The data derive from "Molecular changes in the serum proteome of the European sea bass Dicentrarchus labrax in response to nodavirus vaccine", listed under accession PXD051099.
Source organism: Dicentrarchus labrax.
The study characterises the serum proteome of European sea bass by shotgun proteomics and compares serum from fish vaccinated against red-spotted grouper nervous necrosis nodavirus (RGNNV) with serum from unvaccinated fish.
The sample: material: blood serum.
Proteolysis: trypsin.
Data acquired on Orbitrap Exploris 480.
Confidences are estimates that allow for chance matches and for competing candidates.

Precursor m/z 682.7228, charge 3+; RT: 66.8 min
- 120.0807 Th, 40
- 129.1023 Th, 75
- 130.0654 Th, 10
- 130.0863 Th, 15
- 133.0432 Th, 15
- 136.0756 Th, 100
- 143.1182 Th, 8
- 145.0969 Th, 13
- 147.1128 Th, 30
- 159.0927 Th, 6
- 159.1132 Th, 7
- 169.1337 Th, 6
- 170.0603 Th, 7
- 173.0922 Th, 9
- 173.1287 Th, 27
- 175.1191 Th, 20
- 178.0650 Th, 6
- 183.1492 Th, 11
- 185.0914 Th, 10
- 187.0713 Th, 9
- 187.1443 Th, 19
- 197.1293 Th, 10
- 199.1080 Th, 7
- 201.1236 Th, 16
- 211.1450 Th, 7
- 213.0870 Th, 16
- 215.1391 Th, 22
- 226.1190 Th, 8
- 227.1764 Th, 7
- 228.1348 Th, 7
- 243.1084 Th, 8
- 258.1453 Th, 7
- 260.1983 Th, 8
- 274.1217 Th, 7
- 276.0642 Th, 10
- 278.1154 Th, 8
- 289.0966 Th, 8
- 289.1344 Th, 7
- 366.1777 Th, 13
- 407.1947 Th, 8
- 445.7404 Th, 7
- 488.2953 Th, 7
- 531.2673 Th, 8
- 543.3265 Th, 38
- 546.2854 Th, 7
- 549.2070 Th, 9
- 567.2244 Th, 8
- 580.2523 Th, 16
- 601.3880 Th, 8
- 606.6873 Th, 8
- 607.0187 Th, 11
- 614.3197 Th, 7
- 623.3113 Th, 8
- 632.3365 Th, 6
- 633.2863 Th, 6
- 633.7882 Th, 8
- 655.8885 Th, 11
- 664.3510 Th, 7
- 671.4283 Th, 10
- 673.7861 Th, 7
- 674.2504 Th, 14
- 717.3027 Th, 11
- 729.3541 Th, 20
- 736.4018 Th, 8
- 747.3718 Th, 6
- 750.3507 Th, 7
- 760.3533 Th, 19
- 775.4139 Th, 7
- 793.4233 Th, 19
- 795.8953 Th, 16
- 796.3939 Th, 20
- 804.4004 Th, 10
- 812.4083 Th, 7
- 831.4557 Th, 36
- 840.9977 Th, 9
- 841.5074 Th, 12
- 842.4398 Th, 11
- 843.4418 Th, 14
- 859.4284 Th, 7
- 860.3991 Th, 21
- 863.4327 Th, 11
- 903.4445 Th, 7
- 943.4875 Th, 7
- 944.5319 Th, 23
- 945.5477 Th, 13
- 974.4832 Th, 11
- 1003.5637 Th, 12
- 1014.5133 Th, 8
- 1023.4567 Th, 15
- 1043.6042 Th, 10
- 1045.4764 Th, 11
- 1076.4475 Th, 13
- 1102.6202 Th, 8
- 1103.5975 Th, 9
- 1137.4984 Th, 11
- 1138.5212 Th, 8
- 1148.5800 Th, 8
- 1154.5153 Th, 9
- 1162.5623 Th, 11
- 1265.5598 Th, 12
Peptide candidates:
1) DLHSGLIGPLVIC[Carbamidomethyl]KPGTLR (very high)
Elemental formula: C91H156N26O25S
Calculated monoisotopic mass: 2045.1456 Da
Matched intensity: 22%
Backbone bonds with an ion: 12 of 18
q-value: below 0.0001
Labelled peaks:
immonium C(cam) 133.0432
y(1) 175.1191
a(2) 201.1236
b(3) 366.1777
b(9)++ 445.7404
y(5) 543.3265
y(17)+++ 606.6873
y(17)+++ isotope 607.0187
b(6) 623.3113
y(12)++ 655.8885
y(6) 671.4283
b(7) 736.4018
b(8)-H2O 775.4139
b(8) 793.4233
y(7) 831.4557
y(16)++ 840.9977
y(8) 944.5319
b(10) 1003.5637
y(9) 1043.6042
b(11) 1102.6202